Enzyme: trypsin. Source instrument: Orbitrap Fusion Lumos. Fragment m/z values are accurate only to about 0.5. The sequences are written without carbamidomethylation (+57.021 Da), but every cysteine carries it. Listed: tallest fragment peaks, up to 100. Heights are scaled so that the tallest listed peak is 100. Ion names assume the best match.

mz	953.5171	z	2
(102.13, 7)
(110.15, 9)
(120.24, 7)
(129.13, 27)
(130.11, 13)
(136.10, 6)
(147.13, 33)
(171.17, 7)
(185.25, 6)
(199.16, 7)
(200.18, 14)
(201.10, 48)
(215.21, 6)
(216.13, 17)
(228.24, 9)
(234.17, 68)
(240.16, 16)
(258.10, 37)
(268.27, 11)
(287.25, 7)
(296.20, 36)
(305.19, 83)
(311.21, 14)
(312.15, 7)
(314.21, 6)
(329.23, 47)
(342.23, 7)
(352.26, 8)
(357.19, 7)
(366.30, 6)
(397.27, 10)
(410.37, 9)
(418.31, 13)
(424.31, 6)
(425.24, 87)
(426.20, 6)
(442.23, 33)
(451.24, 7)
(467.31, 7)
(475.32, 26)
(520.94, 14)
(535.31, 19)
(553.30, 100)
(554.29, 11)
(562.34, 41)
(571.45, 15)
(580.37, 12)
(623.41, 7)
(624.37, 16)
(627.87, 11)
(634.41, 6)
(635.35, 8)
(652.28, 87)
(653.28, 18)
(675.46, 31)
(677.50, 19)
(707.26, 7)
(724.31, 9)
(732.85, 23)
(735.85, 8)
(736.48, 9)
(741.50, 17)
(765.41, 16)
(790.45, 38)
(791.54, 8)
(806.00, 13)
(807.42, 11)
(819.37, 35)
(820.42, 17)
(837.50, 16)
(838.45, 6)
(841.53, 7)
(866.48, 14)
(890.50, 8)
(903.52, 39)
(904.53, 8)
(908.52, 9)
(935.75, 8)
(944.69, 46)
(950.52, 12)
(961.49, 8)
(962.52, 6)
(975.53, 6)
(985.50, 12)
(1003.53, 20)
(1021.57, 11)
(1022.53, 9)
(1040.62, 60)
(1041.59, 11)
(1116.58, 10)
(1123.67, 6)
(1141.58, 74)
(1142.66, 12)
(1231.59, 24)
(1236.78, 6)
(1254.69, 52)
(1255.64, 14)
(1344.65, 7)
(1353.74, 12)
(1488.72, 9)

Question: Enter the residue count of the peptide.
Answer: A total of 18 residues.

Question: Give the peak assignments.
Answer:
| m/z | ion |
|---|---|
| 147.13 | y1 |
| 234.17 | y2 |
| 305.19 | y3 |
| 418.31 | y4 |
| 475.32 | y5 |
| 562.34 | y6 |
| 675.46 | y7 |
| 790.45 | y8 |
| 903.52 | y9 |
| 1040.62 | y10 |
| 520.94 | y10 2+ |
| 1141.58 | y11 |
| 571.45 | y11 2+ |
| 1254.69 | y12 |
| 627.87 | y12 2+ |
| 1353.74 | y13 |
| 677.50 | y13 2+ |
| 741.50 | y14 2+ |
| 806.00 | y15 2+ |
| 841.53 | y16 2+ |
| 296.20 | b3 |
| 425.24 | b4 |
| 553.30 | b5 |
| 652.28 | b6 |
| 765.41 | b7 |
| 866.48 | b8 |
| 1003.53 | b9 |
| 1116.58 | b10 |
| 1231.59 | b11 |
| 1344.65 | b12 |
| 1488.72 | b14 |
| 129.13 | y1-H2O |
| 216.13 | y2-H2O |
| 287.25 | y3-H2O |
| 1123.67 | y11-H2O |
| 1236.78 | y12-H2O |
| 535.31 | b5-H2O |
| 634.41 | b6-H2O |
| 635.35 | b6-NH3 |
| 985.50 | b9-H2O |
| 268.27 | a3 |
| 397.27 | a4 |
| 624.37 | a6 |
| 975.53 | a9 |
| 944.69 | parent-H2O 2+ |
| 110.15 | immonium H |
| 426.20 | b4 isotope |
| 554.29 | b5 isotope |
| 653.28 | b6 isotope |
| 791.54 | y8 isotope |
| 904.53 | y9 isotope |
| 1041.59 | y10 isotope |
| 1142.66 | y11 isotope |
| 1255.64 | y12 isotope |

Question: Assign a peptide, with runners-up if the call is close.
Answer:
1) [Gln->pyro-Glu]-QLAEQVLTHLDLSGIASK	secure

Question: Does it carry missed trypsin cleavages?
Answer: No missed cleavages.

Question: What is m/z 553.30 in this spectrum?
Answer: mz=553.30; ion=b5; description=the first 5 residues (QLAEQ), charge 1+

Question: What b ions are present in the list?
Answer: b3, b4, b5, b6, b7, b8, b9, b10, b11, b12 and b14.